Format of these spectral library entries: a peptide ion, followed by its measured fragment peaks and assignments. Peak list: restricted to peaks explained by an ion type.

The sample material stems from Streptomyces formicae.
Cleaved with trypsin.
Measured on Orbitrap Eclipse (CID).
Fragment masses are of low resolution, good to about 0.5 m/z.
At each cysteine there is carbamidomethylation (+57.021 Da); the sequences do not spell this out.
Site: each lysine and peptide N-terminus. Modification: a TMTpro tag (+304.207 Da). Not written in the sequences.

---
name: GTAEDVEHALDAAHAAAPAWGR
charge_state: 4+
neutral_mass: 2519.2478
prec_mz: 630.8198
masses: [468.70,539.84,572.30,574.81,586.31,587.33,598.28,607.80,645.93,653.84,657.34,663.38,689.31,721.89,728.43,729.41,757.37,778.44,779.44,792.94,799.43,800.46,1006.50]
heights: [110,187,129,1000,544,144,521,129,441,80,203,85,108,261,595,218,130,190,82,439,279,126,105]
ann: ["y9++","y11++","b8++","b14+++","y5","y5 13C","b15+++","b9++","b17+++","y13++","y6","b4","y14++","b11++","y7","y7 13C","b12++","b5","b5 13C","b13++","y8","y8 13C","b7"]
Probability: 0.99

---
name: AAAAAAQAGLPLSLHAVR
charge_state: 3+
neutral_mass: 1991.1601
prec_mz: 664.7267
masses: [366.17,446.73,447.23,465.76,494.25,518.34,567.35,589.31,655.82,682.34,731.36,824.40,859.50,892.52,893.47,909.44,987.50,1062.64,1063.53,1100.59,1133.70]
heights: [259,213,92,479,611,76,71,278,179,85,138,61,137,1000,342,99,104,208,81,118,88]
ann: ["b6++","y8++","b2","b8++","b9++","b3","y11++","b4","b12++","y6","b6","b15++","b7","y8","y8 13C","b17++","b9","y10","y10 13C","b10","y11"]
Probability: 0.99

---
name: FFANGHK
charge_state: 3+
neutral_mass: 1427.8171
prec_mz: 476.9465
masses: [294.65,323.18,380.27,421.21,451.29,471.22,489.68,588.44,599.28,627.35,670.41,784.39,841.46]
heights: [225,137,79,63,425,1000,96,72,76,48,93,88,163]
ann: ["y2++","y3++","y4++","b5++","y1","precursor-H2O+++","b6++ or y6++","y2","b2","y3-H2O","b3","b4","b5"]
Probability: 0.99